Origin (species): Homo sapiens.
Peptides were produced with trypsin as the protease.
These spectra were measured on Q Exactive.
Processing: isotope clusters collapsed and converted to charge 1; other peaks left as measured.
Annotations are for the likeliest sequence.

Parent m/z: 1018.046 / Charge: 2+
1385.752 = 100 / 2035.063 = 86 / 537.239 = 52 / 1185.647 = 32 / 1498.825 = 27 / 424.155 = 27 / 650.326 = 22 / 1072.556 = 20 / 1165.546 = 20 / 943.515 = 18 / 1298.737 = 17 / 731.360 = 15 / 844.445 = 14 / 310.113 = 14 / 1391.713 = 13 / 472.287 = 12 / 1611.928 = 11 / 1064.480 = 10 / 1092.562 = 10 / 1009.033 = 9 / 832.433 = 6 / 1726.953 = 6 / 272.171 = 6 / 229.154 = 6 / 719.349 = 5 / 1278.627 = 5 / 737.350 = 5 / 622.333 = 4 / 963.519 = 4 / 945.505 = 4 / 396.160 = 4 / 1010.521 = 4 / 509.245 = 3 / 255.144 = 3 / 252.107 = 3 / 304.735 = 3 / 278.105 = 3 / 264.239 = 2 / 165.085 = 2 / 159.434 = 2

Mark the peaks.
- y2 +PR, 272.171
- y4 +SL, 472.287
- y7 +SGD, 731.360
- y8 +L, 844.445
- y9 +V, 943.515
- y10 +E, 1072.556
- y11 +L, 1185.647
- y12 +L, 1298.737
- y13 +S, 1385.752
- y14 +I, 1498.825
- y15 +L, 1611.928
- b3 +DGH, 310.113
- b4 +N, 424.155
- b5 +L, 537.239
- b6 +I, 650.326
- b7 +S, 737.350
- b9 +LL, 963.519
- b10 +E, 1092.562
- y2-NH3, 255.144
- b7-H2O, 719.349
- b8-H2O, 832.433
- b9-H2O, 945.505
- a4, 396.160
- a5, 509.245
- precursor-H2O^2, 1009.033
- precursor, 2035.063
- HN internal, 252.107

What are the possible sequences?
DGHNLISLLEVLSGDSLPR - high, 99%

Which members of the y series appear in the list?
y2, y4, y7, y8, y9, y10, y11, y12, y13, y14 and y15.

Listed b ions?
b3, b4, b5, b6, b7, b9 and b10.

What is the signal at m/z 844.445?
mz=844.445; ion=y8; description=the last 8 residues (LSGDSLPR), charge 1+